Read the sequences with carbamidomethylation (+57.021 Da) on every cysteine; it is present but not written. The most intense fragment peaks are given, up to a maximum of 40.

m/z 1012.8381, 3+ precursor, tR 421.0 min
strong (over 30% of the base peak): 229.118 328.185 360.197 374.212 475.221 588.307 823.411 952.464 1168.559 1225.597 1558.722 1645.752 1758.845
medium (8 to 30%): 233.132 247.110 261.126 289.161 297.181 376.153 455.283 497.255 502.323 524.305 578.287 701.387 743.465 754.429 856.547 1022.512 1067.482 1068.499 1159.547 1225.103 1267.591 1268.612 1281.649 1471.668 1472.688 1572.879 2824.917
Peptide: DLVM(+15.99)LLYETALLSSGFSLDEPQTHANR (prob. 99%)
Modified residues: oxidation on M4 | Theoretical neutral mass: 3035.4910 Da | Mass error: +0.5 ppm | Share of listed intensity explained: 85% | Bonds covered: 17 of 26 | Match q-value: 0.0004 | Stretches of unproven order: D1-L2, Y7-E8, T9-L11, G15-F16, S17-L18, P21-T23, N26-R27
Ion assignments:
mz,ion
229.118,b_2
233.132,internal M(+15.99)L-28
247.110,internal VM(+15.99)
261.126,internal M(+15.99)L
289.161,y_2
328.185,b_3
360.197,y_3
374.212,internal M(+15.99)LL
475.221,b_4
497.255,y_4
524.305,b_5-64
588.307,b_5
701.387,b_6
823.411,y_7
952.464,y_8
1022.512,y_19^2
1067.482,y_9
1159.547,y_21-18^2
1168.559,y_21^2
1225.103,y_22^2
1225.597,y_22^2 isotope
1267.591,y_11
1281.649,y_23^2
1471.668,y_13
1558.722,y_14
1645.752,y_15
1758.845,y_16
Apparently also in the isolation window: ILVELADLQDQEVGDGTTSVVIVAAELLK, 3+, precursor 1013.56. Ions: b_4 455.283, y_4 502.323, y_7 743.465, b_7 754.429, y_8 856.547, y_16 1572.879

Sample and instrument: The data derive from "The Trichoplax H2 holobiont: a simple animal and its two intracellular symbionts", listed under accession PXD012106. The specimen is from Trichoplax sp. H2. Sample details: material: whole animals. Proteolysis: trypsin. The peptide ions were fragmented by HCD; the mass spectrometer was Q Exactive.